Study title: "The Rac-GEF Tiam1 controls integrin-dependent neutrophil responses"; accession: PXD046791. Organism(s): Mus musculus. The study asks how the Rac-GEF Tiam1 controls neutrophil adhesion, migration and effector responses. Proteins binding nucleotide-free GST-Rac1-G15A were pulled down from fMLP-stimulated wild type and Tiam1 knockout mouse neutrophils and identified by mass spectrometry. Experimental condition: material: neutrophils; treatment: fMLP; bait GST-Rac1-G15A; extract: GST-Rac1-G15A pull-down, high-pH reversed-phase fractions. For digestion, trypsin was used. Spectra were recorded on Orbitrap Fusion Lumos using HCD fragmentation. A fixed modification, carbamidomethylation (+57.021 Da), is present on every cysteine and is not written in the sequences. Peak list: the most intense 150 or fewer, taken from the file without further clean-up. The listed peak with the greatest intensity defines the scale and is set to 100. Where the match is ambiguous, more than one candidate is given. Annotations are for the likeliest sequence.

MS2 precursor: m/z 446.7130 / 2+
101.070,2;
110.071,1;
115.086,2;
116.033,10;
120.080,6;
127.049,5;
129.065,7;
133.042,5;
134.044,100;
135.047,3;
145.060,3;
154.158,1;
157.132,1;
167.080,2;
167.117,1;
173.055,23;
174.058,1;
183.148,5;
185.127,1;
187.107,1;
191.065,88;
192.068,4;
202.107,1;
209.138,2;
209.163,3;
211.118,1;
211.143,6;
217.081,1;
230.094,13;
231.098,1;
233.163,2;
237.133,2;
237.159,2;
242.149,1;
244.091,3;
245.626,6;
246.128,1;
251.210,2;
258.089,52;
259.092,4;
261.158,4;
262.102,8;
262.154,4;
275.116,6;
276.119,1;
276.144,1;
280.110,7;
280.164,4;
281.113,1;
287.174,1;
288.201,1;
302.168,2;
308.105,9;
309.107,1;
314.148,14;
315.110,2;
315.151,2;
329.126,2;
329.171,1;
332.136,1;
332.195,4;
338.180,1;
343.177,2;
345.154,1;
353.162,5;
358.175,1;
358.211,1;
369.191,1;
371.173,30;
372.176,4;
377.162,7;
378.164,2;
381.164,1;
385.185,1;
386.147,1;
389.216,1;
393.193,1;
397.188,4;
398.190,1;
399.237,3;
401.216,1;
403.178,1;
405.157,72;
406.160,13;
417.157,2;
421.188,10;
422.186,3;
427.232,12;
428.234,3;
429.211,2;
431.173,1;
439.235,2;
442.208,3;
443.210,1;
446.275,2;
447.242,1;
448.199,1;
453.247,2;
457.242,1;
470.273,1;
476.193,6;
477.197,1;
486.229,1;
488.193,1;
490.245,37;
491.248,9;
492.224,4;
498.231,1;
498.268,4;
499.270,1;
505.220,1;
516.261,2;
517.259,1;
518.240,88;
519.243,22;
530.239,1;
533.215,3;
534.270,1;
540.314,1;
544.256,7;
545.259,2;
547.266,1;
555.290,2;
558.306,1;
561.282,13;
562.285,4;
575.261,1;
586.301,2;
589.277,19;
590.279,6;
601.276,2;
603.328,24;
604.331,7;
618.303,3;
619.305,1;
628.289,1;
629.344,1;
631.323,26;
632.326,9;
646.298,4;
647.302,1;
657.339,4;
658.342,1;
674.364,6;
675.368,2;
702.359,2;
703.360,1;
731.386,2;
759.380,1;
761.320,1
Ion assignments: 134.044 = y(1) +D; 191.065 = y(2) +G; 262.102 = y(3) +A; 211.143 = b(2) +IP; 371.173 = b(3) +C; 518.240 = b(4) +F; 631.323 = b(5) +L; 702.359 = b(6) +A; 759.380 = b(7) +G; 116.033 = y(1)-H2O; 173.055 = y(2)-H2O; 244.091 = y(3)-H2O; 761.320 = y(7)-H2O; 353.162 = b(3)-H2O; 183.148 = a(2); 343.177 = a(3); 490.245 = a(4); 603.328 = a(5); 674.364 = a(6); 731.386 = a(7); 101.070 = internal AG-CO; 129.065 = internal AG; 157.132 = internal LA-CO; 185.127 = internal LA; 230.094 = internal PC-CO; 233.163 = internal FL-CO; 242.149 = internal LAG; 258.089 = internal PC; 261.158 = internal FL; 280.110 = internal CF-CO; 308.105 = internal CF; 332.195 = internal FLA; 389.216 = internal FLAG; 405.157 = internal PCF; 421.188 = internal CFL; 492.224 = internal CFLA; 589.277 = internal PCFLA; 646.298 = internal PCFLAG; 120.080 = imm. F; 133.042 = imm. C(cam); 135.047 = y(1)+i; 174.058 = y(2)-H2O+i; 192.068 = y(2)+i; 231.098 = internal PC-CO+i; 259.092 = internal PC+i; 281.113 = internal CF-CO+i; 309.107 = internal CF+i; 372.176 = b(3)+i; 406.160 = internal PCF+i; 491.248 = a(4)+i; 519.243 = b(4)+i; 590.279 = internal PCFLA+i; 604.331 = a(5)+i; 632.326 = b(5)+i; 647.302 = internal PCFLAG+i; 675.368 = a(6)+i; 703.360 = b(6)+i
ID: IPCFLAGD
Assignment confidence: 98%
Other possibilities: none close
Mods: only the fixed ones
Elemental formula: C40H61N9O12S
Intensity explained: 79%
Neutral mass: 891.411 Da